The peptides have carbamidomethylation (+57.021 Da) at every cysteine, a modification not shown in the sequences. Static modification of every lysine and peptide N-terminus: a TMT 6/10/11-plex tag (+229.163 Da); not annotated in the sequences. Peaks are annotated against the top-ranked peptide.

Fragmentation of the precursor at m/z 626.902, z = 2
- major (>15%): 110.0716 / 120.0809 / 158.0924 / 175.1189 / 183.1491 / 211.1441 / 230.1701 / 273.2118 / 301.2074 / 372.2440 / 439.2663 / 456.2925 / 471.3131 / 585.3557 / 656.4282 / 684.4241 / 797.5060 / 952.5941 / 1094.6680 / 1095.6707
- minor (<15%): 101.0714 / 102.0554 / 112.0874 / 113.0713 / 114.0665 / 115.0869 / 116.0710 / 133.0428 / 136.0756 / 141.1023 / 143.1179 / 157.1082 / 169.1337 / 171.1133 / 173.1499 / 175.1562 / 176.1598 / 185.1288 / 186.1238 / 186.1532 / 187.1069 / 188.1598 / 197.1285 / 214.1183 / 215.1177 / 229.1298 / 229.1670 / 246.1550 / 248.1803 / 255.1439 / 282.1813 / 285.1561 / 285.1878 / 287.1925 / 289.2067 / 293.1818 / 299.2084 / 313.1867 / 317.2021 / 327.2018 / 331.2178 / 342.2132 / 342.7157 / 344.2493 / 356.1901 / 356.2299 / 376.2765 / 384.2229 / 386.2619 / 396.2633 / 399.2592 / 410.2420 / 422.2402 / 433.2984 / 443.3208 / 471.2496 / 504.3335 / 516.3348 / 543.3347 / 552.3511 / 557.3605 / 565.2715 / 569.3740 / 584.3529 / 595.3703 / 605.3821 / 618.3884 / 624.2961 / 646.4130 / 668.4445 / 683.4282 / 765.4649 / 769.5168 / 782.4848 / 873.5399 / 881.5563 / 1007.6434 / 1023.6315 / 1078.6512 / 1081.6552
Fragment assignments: 230.1701 [whole tag], 585.3557 [b4], 175.1189 [y1], 684.4241 [b5], 301.2074 [b1], 372.2440 [b2], 797.5060 [b6], 439.2663 [y4-NH3], 183.1491 [int. LP-CO], 456.2925 [y4], 471.3131 [b3], 211.1441 [int. LP], 273.2118 [a1], 952.5941 [y9], 656.4282 [a5], 158.0924 [y1-NH3], 782.4848 [y7], 214.1183 [int. VN], 229.1298 [y2-NH3], 881.5563 [y8], 282.1813 [int. PLA], 285.1561 [int. AVN], 186.1238 [int. VN-CO], 344.2493 [a2], 112.0874 [immonium R-NH3], 246.1550 [y2], 384.2229 [int. AVNV], 569.3740 [y5], 443.3208 [a3], 313.1867 [int. VNV], 668.4445 [y6], 557.3605 [a4], 143.1179 [int. AV-CO], 618.3884 [precursor-NH3++], 342.2132 [y3-NH3], 157.1082 [y1-H2O], 171.1133 [int. AV], 1007.6434 [b8], 185.1288 [int. LA], 765.4649 [y7-NH3], 769.5168 [a6], 327.2018 [int. NVL], 552.3511 [y5-NH3]
Suggested sequence: AAVNVLPLAR
Estimated confidence: high
Mods: only the fixed ones | Molecular formula: C54[13C]4H102N15[15N]O14 | Calculated mass: 1251.7866 Da | Share of listed intensity explained: 69% | Backbone bonds with an ion: 8 of 9 | Taxon: Canis lupus

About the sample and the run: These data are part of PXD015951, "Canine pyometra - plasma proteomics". Species: Canis lupus familiaris. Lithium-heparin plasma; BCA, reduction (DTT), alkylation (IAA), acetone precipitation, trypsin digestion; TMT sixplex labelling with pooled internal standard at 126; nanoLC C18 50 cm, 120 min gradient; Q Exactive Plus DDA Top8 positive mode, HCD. Sample details: material: blood plasma. Digestion was done with trypsin. Measured on Q Exactive Plus.